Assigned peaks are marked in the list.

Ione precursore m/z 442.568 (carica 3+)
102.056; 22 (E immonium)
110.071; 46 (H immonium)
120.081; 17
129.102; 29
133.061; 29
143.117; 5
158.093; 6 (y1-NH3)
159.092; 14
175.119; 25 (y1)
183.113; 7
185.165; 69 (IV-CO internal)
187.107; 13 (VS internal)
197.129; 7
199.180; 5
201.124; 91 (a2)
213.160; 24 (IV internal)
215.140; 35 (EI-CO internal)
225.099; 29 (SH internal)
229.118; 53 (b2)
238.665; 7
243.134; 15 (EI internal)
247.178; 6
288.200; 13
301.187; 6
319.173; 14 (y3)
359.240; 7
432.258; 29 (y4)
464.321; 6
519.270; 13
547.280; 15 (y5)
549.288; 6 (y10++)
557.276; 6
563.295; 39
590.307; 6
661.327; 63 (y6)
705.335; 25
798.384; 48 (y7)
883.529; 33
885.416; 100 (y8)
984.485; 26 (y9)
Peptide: VEIVSHNDLSGR
Confidence: 90%
Mods: none | Theoretical neutral mass: 1324.6735 Da | Bond coverage: 9 of 11 | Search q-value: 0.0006 | Source protein: 60S ribosomal protein L22 (BJF96_g2677, A0A2J8CB22) | Protein positions: 69-80 | Organism: Verticillium dahliae | Order not shown by the fragments: V1-E2, S10-G11

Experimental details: Sample organism: Verticillium dahliae JR2. Recorded for this sample: strain: JR2; material: mycelium; medium: simulated xylem medium; time: 2 days; extract: GFP pull-down eluate. Enzymatic digestion was performed using trypsin. Run on Q Exactive HF. Fragments with a clear isotope pattern were recalculated as singly charged ions.